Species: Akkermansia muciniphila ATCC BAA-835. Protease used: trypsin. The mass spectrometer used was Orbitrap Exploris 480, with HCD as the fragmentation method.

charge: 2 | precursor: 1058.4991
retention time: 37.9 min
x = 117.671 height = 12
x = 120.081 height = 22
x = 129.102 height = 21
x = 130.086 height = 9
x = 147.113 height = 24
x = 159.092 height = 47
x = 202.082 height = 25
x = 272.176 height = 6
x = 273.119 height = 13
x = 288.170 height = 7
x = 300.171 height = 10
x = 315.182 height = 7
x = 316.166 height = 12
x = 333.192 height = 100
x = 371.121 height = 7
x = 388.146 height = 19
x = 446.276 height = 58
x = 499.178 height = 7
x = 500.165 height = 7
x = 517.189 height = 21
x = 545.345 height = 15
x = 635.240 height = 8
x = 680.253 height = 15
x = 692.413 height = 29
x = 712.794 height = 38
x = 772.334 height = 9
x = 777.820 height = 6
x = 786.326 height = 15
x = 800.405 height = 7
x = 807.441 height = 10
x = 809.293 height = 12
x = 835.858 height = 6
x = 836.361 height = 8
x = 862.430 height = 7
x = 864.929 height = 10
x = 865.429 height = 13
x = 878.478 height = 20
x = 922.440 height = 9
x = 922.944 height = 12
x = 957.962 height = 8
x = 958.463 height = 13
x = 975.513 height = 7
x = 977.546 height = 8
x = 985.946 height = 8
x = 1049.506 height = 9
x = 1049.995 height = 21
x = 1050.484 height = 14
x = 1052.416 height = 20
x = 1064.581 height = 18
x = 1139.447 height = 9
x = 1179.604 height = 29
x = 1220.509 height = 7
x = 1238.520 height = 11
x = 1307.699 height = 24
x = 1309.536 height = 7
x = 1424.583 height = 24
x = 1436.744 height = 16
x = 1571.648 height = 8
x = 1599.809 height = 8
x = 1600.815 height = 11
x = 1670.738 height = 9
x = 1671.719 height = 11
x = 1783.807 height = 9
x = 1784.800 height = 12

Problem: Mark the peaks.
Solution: 120.081: imm F; 129.102: y1-H2O; 130.086: y1-NH3; 147.113: y1; 159.092: imm W; 202.082: b2; 272.176: internal LW-CO; 273.119: b3; 300.171: internal LW; 315.182: y2-H2O; 316.166: y2-NH3; 333.192: y2; 371.121: b4-NH3; 388.146: b4; 446.276: y3; 499.178: b5-H2O; 500.165: b5-NH3; 517.189: b5; 545.345: y4; 680.253: b6; 692.413: y5; 712.794: b13++; 777.820: b14-NH3++; 786.326: b14++; 800.405: y13++; 807.441: y6; 809.293: b7; 835.858: b15++; 836.361: b15++ iso1; 864.929: y14++; 865.429: y14++ iso1; 878.478: y7; 922.440: y15++; 922.944: y15++ iso1; 957.962: y16++; 958.463: y16++ iso1; 977.546: y8; 1052.416: b9; 1064.581: y9; 1139.447: b10; 1179.604: y10; 1220.509: b11-H2O; 1238.520: b11; 1307.699: y11; 1424.583: b13; 1436.744: y12; 1571.648: b14; 1599.809: y13; 1600.815: y13 iso1; 1783.807: b16; 1784.800: b16 iso1

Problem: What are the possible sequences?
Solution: SNADEYEKDSVADFVLWK (very strong)

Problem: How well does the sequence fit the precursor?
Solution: The error is +1.9 ppm, given a calculated m/z of 1058.4971.

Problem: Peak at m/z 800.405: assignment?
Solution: At m/z 800.405: y13++, corresponding to the last 13 residues (YEKDSVADFVLWK), charge 2+.

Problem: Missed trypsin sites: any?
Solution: Missed sites: 1, after K8.